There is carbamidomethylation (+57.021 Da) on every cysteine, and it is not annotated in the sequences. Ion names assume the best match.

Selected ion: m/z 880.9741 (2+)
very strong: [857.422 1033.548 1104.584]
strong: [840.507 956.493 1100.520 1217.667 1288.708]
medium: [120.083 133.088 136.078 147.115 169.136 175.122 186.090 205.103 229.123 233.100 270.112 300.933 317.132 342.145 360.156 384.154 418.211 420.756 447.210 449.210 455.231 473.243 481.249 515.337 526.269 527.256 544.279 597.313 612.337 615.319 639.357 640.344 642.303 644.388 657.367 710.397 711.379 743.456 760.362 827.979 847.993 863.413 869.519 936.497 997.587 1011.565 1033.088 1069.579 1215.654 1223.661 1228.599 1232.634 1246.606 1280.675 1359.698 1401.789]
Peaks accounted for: 175.122: y(1); 936.497: y(8); 1033.548: y(9); 1104.584: y(10); 1217.667: y(11); 1288.708: y(12); 1401.789: y(13); 360.156: b(4); 473.243: b(5); 544.279: b(6); 657.367: b(7); 342.145: b(4)-H2O; 455.231: b(5)-H2O; 526.269: b(6)-H2O; 527.256: b(6)-NH3; 639.357: b(7)-H2O; 640.344: b(7)-NH3; 710.397: b(8)-H2O; 711.379: b(8)-NH3; 229.123: int(EV); 136.078: Imm-Y
Best match: GSNTLAIAPGEVVVYDR - fairly high
Formula: C77H125N21O26 | Matched intensity: 44% | Bond coverage: 7 of 16 | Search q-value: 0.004 | Species: Carnobacterium divergens | Observed mass: 1759.934 Da | Residues whose order the peaks leave open: G1-T4, G10-D16

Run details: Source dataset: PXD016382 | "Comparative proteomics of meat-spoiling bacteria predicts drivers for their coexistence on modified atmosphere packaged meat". The proteins underwent trypsin digestion. The measurements used Q Exactive HF-X as the mass spectrometer and HCD for fragmentation.